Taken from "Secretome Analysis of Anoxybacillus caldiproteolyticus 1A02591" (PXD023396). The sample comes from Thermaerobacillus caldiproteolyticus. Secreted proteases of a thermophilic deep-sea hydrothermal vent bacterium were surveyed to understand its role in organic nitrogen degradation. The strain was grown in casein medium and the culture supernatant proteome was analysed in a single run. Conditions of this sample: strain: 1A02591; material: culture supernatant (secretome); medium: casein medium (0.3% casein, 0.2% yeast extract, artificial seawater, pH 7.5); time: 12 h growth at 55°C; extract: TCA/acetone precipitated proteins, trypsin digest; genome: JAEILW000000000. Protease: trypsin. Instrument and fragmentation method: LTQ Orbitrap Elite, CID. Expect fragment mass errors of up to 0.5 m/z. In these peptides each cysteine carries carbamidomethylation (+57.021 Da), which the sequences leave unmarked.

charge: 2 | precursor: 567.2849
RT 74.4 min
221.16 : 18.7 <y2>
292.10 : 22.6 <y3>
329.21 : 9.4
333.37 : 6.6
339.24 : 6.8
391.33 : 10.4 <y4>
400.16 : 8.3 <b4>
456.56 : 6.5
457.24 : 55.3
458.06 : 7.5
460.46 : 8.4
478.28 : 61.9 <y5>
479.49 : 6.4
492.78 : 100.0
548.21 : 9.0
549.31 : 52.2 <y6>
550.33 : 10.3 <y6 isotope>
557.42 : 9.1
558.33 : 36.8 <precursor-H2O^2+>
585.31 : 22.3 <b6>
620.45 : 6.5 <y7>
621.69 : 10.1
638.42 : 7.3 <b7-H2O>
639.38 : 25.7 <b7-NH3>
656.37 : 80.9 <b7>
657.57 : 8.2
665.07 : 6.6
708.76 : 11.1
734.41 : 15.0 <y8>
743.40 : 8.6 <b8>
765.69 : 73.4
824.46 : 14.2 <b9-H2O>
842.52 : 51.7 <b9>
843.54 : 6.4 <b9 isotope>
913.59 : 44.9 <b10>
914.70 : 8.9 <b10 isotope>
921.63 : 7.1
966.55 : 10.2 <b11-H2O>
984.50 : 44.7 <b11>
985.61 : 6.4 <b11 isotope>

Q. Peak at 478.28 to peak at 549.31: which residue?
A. Gap of 71.03 observed, consistent with residue mass 71.04 for alanine (A).

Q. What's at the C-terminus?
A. M, that is, methionine.

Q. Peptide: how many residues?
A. Length: 12 residues.

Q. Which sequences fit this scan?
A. SALQNAASVAAM (confidence 99%)

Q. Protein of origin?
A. Chaperonin GroEL (groEL, A0A7V9ZA54), residues 499 to 510.

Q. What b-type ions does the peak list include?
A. b4, b6, b7, b8, b9, b10 and b11.

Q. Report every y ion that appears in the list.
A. y2, y3, y4, y5, y6, y7 and y8.